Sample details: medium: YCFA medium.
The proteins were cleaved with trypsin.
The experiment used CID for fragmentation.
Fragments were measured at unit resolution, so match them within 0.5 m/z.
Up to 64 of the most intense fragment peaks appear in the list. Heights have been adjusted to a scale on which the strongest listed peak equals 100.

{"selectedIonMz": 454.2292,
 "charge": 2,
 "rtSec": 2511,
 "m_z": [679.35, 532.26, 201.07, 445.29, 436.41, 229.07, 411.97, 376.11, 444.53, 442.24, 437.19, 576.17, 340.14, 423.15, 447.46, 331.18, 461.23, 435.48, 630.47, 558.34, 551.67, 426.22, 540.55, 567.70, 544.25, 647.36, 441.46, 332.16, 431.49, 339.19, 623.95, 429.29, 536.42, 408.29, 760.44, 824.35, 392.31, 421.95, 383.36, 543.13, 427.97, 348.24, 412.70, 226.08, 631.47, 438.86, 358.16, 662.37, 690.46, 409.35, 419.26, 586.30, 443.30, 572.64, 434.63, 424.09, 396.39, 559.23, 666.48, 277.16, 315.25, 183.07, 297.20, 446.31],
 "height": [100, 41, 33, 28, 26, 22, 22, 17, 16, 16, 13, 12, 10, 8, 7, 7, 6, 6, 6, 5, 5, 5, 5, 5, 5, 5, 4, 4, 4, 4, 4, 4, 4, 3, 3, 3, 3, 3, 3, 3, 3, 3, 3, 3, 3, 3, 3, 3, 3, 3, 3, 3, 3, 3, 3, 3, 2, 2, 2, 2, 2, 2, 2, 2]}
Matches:
* DLFAEANK, 99%
Formula: C40H62N10O14
From protein: ATP-dependent zinc metalloprotease FtsH (ftsH, A0A1M6BSJ0)
Taxon: Butyrivibrio fibrisolvens
Observed mass: 906.444 Da
Residues whose order the peaks leave open: D1-L2, N7-K8
Peak labels: {"679.35": "y(6)+", "532.26": "y(5)+", "201.07": "a(2)+", "445.29": "precursor-H2O++", "229.07": "b(2)+", "376.11": "b(3)+", "576.17": "b(5)+", "340.14": "y(6)++", "461.23": "y(4)+", "558.34": "b(5)-H2O+", "647.36": "b(6)+", "332.16": "y(3)+", "429.29": "b(4)-H2O+", "348.24": "a(3)+", "358.16": "b(3)-H2O+", "419.26": "a(4)+", "559.23": "b(5)-H2O+ iso1"}